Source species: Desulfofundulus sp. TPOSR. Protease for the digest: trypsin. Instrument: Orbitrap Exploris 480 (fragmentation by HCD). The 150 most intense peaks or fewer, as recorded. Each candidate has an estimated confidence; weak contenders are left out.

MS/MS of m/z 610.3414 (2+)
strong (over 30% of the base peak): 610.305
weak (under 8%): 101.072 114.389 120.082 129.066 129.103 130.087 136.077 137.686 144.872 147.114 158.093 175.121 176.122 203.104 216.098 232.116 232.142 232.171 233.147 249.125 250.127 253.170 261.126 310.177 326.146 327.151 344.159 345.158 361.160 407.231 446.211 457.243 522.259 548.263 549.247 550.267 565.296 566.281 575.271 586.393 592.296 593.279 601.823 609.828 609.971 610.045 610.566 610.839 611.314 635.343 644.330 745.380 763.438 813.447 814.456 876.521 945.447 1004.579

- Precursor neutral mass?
  1218.668 Da, i.e. (m/z − 1.00728) × 2.

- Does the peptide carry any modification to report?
  None to report.

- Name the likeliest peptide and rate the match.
  TNQLKLDPYK [99%]

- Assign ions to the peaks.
  101.072 imm Q, 129.103 y1-H2O, 130.087 y1-NH3, 136.077 imm Y, 147.114 y1, 216.098 b2, 310.177 y2, 326.146 b3-H2O, 344.159 b3, 407.231 y3, 457.243 b4, 522.259 y4, 601.823 precursor-NH3^2, 635.343 y5, 763.438 y6, 813.447 b7, 814.456 b7 iso1, 876.521 y7, 1004.579 y8

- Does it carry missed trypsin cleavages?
  1, after K5.

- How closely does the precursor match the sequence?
  The error is +6.1 ppm, given a calculated m/z of 610.3377.

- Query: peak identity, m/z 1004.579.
  The m/z 1004.579 peak is y8, meaning the last 8 residues (QLKLDPYK), charge 1+.

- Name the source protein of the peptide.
  Fe-S oxidoreductase (SAMN02745219_00879, A0A1M6DAP5, Desulfofundulus thermosubterraneus), residues 325 to 334.